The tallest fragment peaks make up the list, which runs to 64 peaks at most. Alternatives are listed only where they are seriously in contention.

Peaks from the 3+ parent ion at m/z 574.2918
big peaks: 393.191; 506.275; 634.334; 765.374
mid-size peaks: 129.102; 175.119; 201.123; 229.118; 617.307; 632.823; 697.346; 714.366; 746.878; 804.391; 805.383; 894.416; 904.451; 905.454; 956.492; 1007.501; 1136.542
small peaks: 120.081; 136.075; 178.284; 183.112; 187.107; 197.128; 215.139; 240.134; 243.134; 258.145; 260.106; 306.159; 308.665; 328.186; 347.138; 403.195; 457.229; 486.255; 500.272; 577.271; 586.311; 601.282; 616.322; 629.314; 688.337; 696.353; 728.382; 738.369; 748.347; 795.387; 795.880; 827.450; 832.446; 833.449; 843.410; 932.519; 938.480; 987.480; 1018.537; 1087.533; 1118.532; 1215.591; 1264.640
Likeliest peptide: LDVEKELEMQISMR, 99%
Mods: none | Formula: C72H125N19O25S2 | Bonds covered: 13 of 13 | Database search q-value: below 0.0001 | Protein's organism: Homo sapiens | Observed mass: 1719.854 Da
Fragment assignments: {"y1+": 175.12, "a2+": 201.12, "int EL-CO": 215.14, "b2+": 229.12, "int EK-H2O": 240.13, "int EL": 243.13, "int EK": 258.15, "int MQ": 260.11, "y2+": 306.16, "y5-H2O++": 308.67, "b3+": 328.19, "y3+": 393.19, "b4+": 457.23, "int VEKE": 486.26, "int EKEL": 500.27, "y4+": 506.28, "y5-H2O+": 616.32, "y5-NH3+": 617.31, "y10++": 632.82, "y5+": 634.33, "y11-H2O++": 688.34, "b6-H2O+": 696.35, "y11++": 697.35, "b6+": 714.37, "y12-NH3++": 738.37, "y12++": 746.88, "y6-NH3+": 748.35, "y6+": 765.37, "y13-H2O++": 795.39, "y13-NH3++": 795.88, "y13++": 804.39, "b7+": 827.45, "y7+": 894.42, "b8-H2O+": 938.48, "b8+": 956.49, "y8+": 1007.50, "b9+": 1087.53, "y9-H2O+": 1118.53, "y9+": 1136.54, "b10+": 1215.59, "y10+": 1264.64}

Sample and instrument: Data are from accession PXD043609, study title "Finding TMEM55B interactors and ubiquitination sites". The sample comes from Homo sapiens. Experimental condition: strain: U2OS; material: cells; genotype: overexpression of TMEM55B-GFP; extract: GFP immunoprecipitation, gel bands. The protease here was trypsin. Which instrument and fragmentation? Orbitrap Fusion Lumos and HCD.